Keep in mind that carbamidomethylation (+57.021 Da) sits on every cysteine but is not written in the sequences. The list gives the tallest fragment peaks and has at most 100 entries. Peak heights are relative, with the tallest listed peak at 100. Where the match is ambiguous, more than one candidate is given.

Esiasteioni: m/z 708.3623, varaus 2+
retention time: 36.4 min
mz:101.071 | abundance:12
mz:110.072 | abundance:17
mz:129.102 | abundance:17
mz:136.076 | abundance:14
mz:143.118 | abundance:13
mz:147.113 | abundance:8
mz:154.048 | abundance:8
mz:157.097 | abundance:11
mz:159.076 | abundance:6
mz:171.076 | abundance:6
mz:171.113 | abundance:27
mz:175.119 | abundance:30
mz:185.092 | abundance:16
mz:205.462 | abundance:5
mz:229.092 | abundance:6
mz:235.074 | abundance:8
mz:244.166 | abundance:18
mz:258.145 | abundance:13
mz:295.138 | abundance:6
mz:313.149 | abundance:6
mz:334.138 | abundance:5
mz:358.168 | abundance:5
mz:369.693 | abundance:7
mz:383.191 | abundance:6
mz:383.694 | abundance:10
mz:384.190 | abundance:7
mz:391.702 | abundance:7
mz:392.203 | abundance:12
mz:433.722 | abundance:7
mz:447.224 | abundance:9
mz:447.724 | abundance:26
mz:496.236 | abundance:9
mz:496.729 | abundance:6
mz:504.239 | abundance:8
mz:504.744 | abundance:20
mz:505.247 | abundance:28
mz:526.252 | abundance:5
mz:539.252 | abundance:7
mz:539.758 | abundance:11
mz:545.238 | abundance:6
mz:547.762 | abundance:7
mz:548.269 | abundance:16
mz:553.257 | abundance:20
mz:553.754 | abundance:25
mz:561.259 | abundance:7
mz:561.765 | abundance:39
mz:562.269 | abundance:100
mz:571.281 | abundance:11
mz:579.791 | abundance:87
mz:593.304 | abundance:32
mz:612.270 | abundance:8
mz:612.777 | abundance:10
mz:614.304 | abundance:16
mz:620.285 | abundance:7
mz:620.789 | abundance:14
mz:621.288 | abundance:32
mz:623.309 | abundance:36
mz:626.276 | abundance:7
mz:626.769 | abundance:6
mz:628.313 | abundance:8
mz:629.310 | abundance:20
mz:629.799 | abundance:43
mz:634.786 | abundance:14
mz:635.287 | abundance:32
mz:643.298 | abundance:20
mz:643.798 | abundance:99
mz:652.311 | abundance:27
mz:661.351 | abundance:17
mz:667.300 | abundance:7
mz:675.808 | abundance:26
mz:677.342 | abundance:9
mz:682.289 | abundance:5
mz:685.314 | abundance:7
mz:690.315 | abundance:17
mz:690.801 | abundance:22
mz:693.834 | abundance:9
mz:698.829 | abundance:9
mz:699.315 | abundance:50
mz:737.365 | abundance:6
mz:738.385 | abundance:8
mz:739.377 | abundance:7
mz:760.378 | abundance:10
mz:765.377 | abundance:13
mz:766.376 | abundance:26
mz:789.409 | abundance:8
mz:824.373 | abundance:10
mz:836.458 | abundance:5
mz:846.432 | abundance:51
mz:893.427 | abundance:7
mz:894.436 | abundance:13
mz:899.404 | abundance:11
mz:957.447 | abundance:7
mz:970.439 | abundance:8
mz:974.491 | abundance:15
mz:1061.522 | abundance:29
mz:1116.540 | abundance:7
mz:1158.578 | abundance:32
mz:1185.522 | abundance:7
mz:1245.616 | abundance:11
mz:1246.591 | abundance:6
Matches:
- VASPSQGQVGSSSPK (prob. 99%)
Precursor mass error: +3.4 ppm
Bond coverage: 9 of 14
From protein: Plakophilin-4 (PKP4, Q99569)
Location: 325-339
Ion assignments: 147.113 -> y1, 244.166 -> y2, 661.351 -> y7, 789.409 -> y8, 846.432 -> y9, 974.491 -> y10, 1061.522 -> y11, 1158.578 -> y12, 579.791 -> y12 2+, 1245.616 -> y13, 623.309 -> y13 2+, 171.113 -> b2, 258.145 -> b3, 129.102 -> y1-H2O, 571.281 -> y12-NH3 2+, 614.304 -> y13-H2O 2+, 553.257 -> b6-NH3, 737.365 -> b8-H2O, 894.436 -> b10-NH3, 143.118 -> a2, 295.138 -> internal-PSQ-H2O, 313.149 -> internal-PSQ, 101.071 -> Imm-Q

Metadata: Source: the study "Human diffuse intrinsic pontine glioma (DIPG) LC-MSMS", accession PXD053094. The sample analysed here came from Homo sapiens. Proteolytic enzyme: trypsin. Acquisition details: instrument Q Exactive HF, fragmentation HCD.